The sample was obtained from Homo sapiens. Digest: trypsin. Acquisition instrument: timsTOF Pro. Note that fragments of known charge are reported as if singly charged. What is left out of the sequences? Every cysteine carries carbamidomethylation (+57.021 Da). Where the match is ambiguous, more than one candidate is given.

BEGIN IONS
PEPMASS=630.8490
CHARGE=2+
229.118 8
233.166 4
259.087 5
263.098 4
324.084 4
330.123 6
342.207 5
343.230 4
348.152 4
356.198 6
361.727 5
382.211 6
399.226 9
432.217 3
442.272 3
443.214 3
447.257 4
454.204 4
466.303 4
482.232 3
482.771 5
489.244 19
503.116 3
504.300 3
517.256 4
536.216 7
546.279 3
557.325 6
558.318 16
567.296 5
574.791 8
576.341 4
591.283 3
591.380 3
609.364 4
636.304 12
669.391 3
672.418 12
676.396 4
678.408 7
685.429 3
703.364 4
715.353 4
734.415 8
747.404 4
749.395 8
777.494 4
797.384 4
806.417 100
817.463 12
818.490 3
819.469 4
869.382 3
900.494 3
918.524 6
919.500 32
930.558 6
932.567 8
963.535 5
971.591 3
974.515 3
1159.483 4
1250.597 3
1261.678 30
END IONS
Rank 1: DLLIGIFGQER (very strong, 99%)
PTMs: none | Formula: C57H93N15O17 | Monoisotopic mass: 1259.6874 Da | Precursor mass error: -3.1 ppm | Matched intensity: 38% | Bond coverage: 7 of 10 | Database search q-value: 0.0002 | Protein match: Nesprin-3 (SYNE3, Q6ZMZ3) | Protein's organism: Homo sapiens | Residues whose order the peaks leave open: D1-L2, Q9-R11
Fragment matches: 229.118 b2; 342.207 b3; 432.217 y3; 489.244 y4; 636.304 y5; 749.395 y6; 806.417 y7; 919.500 y8